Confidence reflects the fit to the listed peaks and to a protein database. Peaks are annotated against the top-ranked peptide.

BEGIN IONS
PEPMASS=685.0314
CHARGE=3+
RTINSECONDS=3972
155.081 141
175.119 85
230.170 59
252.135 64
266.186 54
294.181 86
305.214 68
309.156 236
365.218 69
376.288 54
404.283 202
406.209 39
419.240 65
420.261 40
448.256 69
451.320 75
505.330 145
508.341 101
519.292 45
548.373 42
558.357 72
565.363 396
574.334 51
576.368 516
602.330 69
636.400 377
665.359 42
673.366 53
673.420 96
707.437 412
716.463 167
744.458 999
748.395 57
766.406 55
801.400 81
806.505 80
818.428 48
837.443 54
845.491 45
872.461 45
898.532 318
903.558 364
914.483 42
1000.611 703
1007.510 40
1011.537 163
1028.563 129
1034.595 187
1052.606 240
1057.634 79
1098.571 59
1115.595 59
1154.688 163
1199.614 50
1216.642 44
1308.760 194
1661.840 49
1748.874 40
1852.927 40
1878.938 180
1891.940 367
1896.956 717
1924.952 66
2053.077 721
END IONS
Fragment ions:
175.119 → y1
305.214 → cleaved tag
419.240 → y3
665.359 → b3
748.395 → b4-H2O
766.406 → b4
801.400 → y7-NH3
818.428 → y7
837.443 → b5
914.483 → y8-NH3
1007.510 → b7-H2O
1011.537 → y9-NH3
1028.563 → y9
1098.571 → y10-NH3
1115.595 → y10
1199.614 → y11-NH3
1216.642 → y11
1661.840 → y15
2053.077 → parent
Candidate sequences:
#1 (+304.21)-SWSTATSPLGGERPFR (highly likely, 90%)
Molecular formula: C85[13C]7H142N24[15N]2O27; Precursor mass error: +0.5 ppm; Matched intensity: 18%; Bonds covered: 9 of 15; Source protein: LIM and calponin homology domains 1 (Limch1, A0A8I6ASI2); Measured neutral mass: 2052.072 Da; Residues the ladder does not order: W2-S3, P8-L9, G10-R13, P14-F15

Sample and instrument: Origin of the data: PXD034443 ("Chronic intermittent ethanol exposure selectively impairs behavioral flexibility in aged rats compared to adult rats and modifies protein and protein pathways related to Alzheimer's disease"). This one is from Rattus norvegicus. Experimental condition: material: hippocampus; time: young adult (8 weeks old at start); tmt mix: ethanol gavage and water gavage rats; fraction: 9. Cleavage enzyme: trypsin. The data come from Q Exactive HF.